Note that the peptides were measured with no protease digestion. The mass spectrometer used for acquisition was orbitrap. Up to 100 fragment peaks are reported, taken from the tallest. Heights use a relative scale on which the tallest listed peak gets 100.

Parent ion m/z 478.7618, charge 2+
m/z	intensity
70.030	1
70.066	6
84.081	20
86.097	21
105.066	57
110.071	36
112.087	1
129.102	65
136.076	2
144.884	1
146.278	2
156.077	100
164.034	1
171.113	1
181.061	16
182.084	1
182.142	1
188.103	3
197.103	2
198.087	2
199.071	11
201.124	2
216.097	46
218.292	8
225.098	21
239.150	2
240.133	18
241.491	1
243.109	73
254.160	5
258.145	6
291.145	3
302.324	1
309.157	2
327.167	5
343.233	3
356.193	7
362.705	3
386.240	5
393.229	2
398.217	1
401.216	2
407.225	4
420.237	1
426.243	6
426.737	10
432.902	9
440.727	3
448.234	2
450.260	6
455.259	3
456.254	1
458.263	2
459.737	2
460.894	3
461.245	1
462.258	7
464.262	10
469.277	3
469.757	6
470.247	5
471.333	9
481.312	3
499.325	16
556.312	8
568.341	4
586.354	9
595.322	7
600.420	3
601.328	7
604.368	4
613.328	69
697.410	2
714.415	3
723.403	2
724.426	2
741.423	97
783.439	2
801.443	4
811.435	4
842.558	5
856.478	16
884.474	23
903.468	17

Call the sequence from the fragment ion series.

Precursor neutral mass is 955.509 Da (m/z 478.7618, charge state 2+).

Series: y; read from: C-terminus; start: water plus a proton (19.018):
y1 156.077: +137.059 = H
y2 243.109: +87.032 = S
y3 356.193: +113.084 = L/I
y4 469.277: +113.084 = L/I
y5 556.312: +87.035 = S
y6 613.328: +57.016 = G
y7 741.423: +128.095 = K
Spacing between the final y ion and MH+: 215.09 = a gap that fits N + T, or Q + S (order open)

Series: b; read from: N-terminus; start: a proton (1.007):
b2 216.097: +215.090 = a gap that fits N + T, or Q + S (order open)
b4 401.216: +185.119 = a gap that fits G + K (order open)
b6 601.328: +200.112 = a gap that fits L/I + S, or T + V (order open)
b7 714.415: +113.087 = L/I
b8 801.443: +87.028 = S
What is left from the last b ion to MH+ less water: 137.06 = H

The steps fix <gap 215.090>KGSLLSH, where a mass stands for residues that they leave open. L = Leu or Ile.

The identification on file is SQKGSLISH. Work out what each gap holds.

Gap 215.090 -> SQ (215.091)
Its calculated mass is 955.509 Da, and the precursor gives 955.509.

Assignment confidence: 99%
Ion assignments: 156.077 [y1] | 243.109 [y2] | 356.193 [y3] | 469.277 [y4] | 556.312 [y5] | 613.328 [y6] | 741.423 [y7] | 216.097 [b2] | 401.216 [b4] | 601.328 [b6] | 714.415 [b7] | 801.443 [b8] | 225.098 [y2-H2O] | 595.322 [y6-H2O] | 362.705 [y7-NH3(2+)] | 426.243 [y8-H2O(2+)] | 426.737 [y8-NH3(2+)] | 198.087 [b2-H2O] | 199.071 [b2-NH3] | 327.167 [b3-NH3] | 783.439 [b8-H2O] | 188.103 [a2] | 469.757 [parent-H2O(2+)] | 470.247 [parent-NH3(2+)] | 201.124 [internal SL] | 240.133 [internal GSL-H2O] | 258.145 [internal GSL] | 386.240 [internal KGSL] | 84.081 [imm K-NH3] | 86.097 [imm L/I] | 110.071 [imm H]